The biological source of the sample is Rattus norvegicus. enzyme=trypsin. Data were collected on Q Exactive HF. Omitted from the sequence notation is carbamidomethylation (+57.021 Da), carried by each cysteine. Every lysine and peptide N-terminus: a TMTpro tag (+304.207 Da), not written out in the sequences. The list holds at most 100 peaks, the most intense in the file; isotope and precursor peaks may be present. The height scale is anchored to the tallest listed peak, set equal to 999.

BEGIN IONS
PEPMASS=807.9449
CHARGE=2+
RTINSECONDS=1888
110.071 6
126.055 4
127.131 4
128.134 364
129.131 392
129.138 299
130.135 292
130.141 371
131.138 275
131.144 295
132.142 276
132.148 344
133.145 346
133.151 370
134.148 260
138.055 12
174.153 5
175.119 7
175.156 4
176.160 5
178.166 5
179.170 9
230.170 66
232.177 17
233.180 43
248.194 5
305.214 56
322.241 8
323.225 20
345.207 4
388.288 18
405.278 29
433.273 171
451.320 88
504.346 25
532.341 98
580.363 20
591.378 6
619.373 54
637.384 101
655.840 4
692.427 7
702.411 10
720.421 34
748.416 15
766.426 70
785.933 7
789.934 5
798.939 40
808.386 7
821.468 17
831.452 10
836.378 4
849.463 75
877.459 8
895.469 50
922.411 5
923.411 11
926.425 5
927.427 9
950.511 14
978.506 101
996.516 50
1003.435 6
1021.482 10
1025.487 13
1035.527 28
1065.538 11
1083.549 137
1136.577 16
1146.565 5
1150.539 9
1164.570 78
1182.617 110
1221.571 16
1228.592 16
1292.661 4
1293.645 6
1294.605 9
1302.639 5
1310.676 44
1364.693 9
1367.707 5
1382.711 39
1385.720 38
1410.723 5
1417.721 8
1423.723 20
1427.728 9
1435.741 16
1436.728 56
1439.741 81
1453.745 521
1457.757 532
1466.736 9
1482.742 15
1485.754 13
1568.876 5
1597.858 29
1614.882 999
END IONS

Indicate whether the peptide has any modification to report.
None to report.

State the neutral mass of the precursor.
M = (m/z − 1.00728) × 2 = 1613.875 Da.

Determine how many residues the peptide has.
Length: 9 residues.

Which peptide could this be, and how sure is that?
#1 QVSTEEGEK - 99%

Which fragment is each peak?
127.13 reporter ion, 128.13 reporter ion, 129.13 reporter ion, 129.14 reporter ion, 130.14 reporter ion, 130.14 reporter ion, 131.14 reporter ion, 131.14 reporter ion, 132.14 reporter ion, 132.15 reporter ion, 133.15 reporter ion, 133.15 reporter ion, 134.15 reporter ion, 305.21 intact tag, 405.28 a_1, 433.27 b_1, 451.32 y_1, 504.35 a_2, 532.34 b_2, 580.36 y_2, 591.38 a_3, 619.37 b_3, 637.38 y_3, 692.43 a_4, 702.41 b_4-H2O, 720.42 b_4, 748.42 y_4-H2O, 766.43 y_4, 798.94 p-H2O 2+, 821.47 a_5, 831.45 b_5-H2O, 849.46 b_5, 877.46 y_5-H2O, 895.47 y_5, 950.51 a_6, 978.51 b_6, 996.52 y_6, 1035.53 b_7, 1065.54 y_7-H2O, 1083.55 y_7, 1136.58 a_8, 1146.57 b_8-H2O, 1164.57 b_8, 1182.62 y_8, 1614.88 p

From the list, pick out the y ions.
y1, y2, y3, y4, y5, y6, y7 and y8.

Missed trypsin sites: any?
No missed cleavages.

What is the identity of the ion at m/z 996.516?
m/z 996.516 is y_6: the last 6 residues (TEEGEK), charge 1+.

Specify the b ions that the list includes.
b1, b2, b3, b4, b5, b6, b7 and b8.